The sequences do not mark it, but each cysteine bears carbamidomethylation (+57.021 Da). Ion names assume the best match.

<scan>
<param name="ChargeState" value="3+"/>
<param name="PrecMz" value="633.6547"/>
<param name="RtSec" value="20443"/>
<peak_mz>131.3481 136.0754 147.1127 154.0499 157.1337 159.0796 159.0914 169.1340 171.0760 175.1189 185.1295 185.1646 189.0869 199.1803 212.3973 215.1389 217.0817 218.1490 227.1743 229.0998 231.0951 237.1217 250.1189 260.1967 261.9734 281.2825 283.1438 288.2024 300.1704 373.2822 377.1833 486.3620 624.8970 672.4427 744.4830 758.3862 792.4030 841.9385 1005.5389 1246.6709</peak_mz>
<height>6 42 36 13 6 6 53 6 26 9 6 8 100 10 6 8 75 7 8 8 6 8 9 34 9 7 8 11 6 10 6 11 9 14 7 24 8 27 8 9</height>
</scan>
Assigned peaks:
* 147.1127 = y1 +K
* 260.1967 = y2 +I
* 373.2822 = y3 +I
* 486.3620 = y4 +I
* 672.4427 = y5 +W
* 1246.6709 = y11
* 792.4030 = y14++ +AEH
* 841.9385 = y15++ +V
* 217.0817 = b2 +SE
* 189.0869 = a2
* 199.1803 = int(II-CO)
* 227.1743 = int(II)
* 300.1704 = int(WI)
* 159.0914 = immonium W
Best match: SEVAEHSDVDSAWIIIK
How sure: 99%
Other possibilities: -
PTMs: none | Formula: C84H131N21O29 | Protein: Cytochrome b5 (TRIADDRAFT_37088, B3RJI2) | Location: 10-26 | Precursor neutral mass: 1897.942 Da | Residues the ladder does not order: S1-E2, A4-H6, S7-A12

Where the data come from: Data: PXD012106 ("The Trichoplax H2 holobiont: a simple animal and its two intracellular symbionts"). Species of origin: Trichoplax sp. H2. The sample: material: whole animals. The peptides come from proteins digested with trypsin. Mass spectrometer: Q Exactive. Fragmentation method: HCD.